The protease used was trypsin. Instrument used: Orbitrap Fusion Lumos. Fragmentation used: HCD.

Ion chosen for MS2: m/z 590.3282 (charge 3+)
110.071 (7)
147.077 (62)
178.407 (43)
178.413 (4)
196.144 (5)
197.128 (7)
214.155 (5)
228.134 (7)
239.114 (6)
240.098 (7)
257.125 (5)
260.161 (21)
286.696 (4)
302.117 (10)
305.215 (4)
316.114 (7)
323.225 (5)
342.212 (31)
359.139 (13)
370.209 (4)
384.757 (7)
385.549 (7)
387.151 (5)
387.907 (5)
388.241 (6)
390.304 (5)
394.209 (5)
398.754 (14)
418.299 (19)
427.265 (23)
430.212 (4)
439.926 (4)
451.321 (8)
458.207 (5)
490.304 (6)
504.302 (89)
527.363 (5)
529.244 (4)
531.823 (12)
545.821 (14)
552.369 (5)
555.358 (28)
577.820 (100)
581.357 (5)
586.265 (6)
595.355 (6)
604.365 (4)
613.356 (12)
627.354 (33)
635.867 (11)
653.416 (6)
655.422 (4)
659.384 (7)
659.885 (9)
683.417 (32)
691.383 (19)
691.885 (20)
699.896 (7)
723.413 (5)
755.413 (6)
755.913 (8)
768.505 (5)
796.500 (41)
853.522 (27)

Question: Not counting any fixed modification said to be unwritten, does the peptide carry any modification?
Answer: Yes, report a TMTpro tag on the N-terminus and oxidation on M8.

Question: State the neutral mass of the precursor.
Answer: Neutral mass: 1767.963 Da; formula: (m/z − 1.00728) × 3.

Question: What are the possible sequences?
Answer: [TMTpro]-IHQIGPGM[Oxidation]VQQIQ
Est. probability: 98%
Other possibilities: none in contention

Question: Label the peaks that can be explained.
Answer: y1 (147.077), y2 (260.161), b1 (418.299), b2 (555.358), b3 (683.417), b3²⁺ (342.212), b4 (796.500), b4²⁺ (398.754), b5 (853.522), b5²⁺ (427.265), b7²⁺ (504.302), b8²⁺ (577.820), b9²⁺ (627.354), b10²⁺ (691.383), b11²⁺ (755.413), y3-H2O (370.209), a1 (390.304), a2 (527.363), a3 (655.422), a4 (768.505), internal VQ (228.134), internal QQ (257.125), internal PGM[Oxidation] (302.117), internal GPGM[Oxidation] (359.139), internal PGM[Oxidation]VQ (529.244), imm. H (110.071), intact tag (305.215), b10²⁺ M+1 (691.885), b11²⁺ M+1 (755.913)

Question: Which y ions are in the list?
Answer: y1 and y2.